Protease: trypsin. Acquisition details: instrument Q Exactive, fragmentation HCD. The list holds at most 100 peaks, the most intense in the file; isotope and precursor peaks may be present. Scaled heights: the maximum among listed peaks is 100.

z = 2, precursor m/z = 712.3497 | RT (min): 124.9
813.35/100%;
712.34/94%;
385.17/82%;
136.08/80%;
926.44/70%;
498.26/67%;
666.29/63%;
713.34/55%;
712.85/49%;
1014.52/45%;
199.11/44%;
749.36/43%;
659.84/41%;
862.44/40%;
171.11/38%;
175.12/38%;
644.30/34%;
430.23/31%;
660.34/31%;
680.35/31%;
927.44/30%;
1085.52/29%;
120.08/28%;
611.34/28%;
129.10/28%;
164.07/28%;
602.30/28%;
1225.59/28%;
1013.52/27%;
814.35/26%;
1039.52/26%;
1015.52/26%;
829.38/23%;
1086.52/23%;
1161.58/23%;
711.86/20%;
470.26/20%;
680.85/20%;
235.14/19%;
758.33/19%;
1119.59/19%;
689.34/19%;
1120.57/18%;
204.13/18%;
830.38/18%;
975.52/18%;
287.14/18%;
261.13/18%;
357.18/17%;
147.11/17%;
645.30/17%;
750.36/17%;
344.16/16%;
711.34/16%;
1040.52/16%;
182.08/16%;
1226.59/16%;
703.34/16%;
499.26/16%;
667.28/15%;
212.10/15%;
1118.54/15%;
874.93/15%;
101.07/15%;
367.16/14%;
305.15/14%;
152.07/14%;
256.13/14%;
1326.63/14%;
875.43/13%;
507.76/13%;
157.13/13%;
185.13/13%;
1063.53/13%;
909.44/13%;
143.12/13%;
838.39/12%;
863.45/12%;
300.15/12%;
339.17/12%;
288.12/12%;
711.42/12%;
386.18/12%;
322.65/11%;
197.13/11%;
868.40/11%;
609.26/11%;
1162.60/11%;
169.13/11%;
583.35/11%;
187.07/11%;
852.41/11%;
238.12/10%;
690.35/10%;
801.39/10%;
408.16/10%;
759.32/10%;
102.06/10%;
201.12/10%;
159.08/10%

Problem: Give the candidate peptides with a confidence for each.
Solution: PTGEIIFGGETM[+15.9949]R [0.99]

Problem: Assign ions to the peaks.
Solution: 102.06: immonium E, 120.08: immonium F, 171.11: a2, 175.12: y1, 199.11: b2, 238.12: b3-H2O, 256.13: b3, 300.15: int GEI, 357.18: a4, 367.16: b4-H2O, 385.17: b4, 386.18: b4 iso1, 470.26: a5, 498.26: b5, 499.26: b5 iso1, 583.35: a6, 609.26: y5, 611.34: b6, 666.29: y6, 667.28: y6 iso1, 680.35: p-CH4SO 2+, 703.34: p-H2O 2+, 749.36: y7-CH4SO, 750.36: y7-CH4SO iso1, 813.35: y7, 814.35: y7 iso1, 862.44: y8-CH4SO, 863.45: y8-CH4SO iso1, 926.44: y8, 927.44: y8 iso1, 975.52: y9-CH4SO, 1039.52: y9, 1040.52: y9 iso1, 1161.58: y11-CH4SO, 1162.60: y11-CH4SO iso1, 1225.59: y11, 1226.59: y11 iso1, 1326.63: y12

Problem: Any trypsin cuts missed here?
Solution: No.

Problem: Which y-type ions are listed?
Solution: y1, y5, y6, y7, y8, y9, y11 and y12.